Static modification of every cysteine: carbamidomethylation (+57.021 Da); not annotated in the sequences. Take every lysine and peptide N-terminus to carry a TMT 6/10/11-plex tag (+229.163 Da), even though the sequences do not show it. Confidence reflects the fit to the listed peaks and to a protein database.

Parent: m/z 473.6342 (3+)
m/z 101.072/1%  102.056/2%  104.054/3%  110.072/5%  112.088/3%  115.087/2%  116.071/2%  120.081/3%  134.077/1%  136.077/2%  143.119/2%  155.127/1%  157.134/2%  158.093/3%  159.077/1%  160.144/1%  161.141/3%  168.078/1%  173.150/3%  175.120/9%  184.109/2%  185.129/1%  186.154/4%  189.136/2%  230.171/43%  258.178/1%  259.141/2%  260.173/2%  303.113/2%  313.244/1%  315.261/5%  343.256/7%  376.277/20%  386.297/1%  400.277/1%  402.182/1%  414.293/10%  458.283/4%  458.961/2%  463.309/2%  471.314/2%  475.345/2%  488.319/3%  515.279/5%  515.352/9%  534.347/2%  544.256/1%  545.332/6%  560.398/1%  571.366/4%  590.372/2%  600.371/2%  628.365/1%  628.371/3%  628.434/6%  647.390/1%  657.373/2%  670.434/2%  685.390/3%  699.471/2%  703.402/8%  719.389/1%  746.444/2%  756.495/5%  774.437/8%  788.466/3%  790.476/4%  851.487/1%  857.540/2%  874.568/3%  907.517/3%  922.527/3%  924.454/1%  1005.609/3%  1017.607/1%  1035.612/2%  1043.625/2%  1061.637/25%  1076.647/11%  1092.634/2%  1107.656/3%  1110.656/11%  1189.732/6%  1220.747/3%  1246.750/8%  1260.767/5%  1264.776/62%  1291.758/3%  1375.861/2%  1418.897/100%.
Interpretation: LAMTGAIRK, probability 99%
Formula: C57[13C]8H117N15[15N]2O15S | Precursor error: -2.6 ppm | Bonds covered: 6 of 8 | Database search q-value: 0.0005 | Observed mass: 1417.881 Da
Peak annotations: 376.277 [y1]; 874.568 [y6]; 1005.609 [y7]; 1076.647 [y8]; 343.256 [b1]; 414.293 [b2]; 545.332 [b3]; 703.402 [b5]; 774.437 [b6]; 1043.625 [b8]; 515.352 [y2-NH3]; 258.178 [y2-NH3++]; 628.434 [y3-NH3]; 699.471 [y4-NH3]; 756.495 [y5-NH3]; 857.540 [y6-NH3]; 628.371 [b4-H2O]; 685.390 [b5-H2O]; 315.261 [a1]; 386.297 [a2]; 746.444 [a6]; 1418.897 [p]; 104.054 [immonium M]; 112.088 [immonium R-NH3]; 230.171 [cleaved tag]

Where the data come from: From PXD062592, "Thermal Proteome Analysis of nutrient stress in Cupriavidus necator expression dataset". Taxonomy: Cupriavidus necator H16. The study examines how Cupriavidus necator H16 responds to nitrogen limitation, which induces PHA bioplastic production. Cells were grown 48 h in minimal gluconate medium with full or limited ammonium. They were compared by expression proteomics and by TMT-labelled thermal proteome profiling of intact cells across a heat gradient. Conditions of this sample: strain: H16; material: cells. The digest was prepared with trypsin. Measurements were performed with Q Exactive as the instrument. Fragment m/z values are singly charged equivalents where a charge could be assigned, and as recorded otherwise.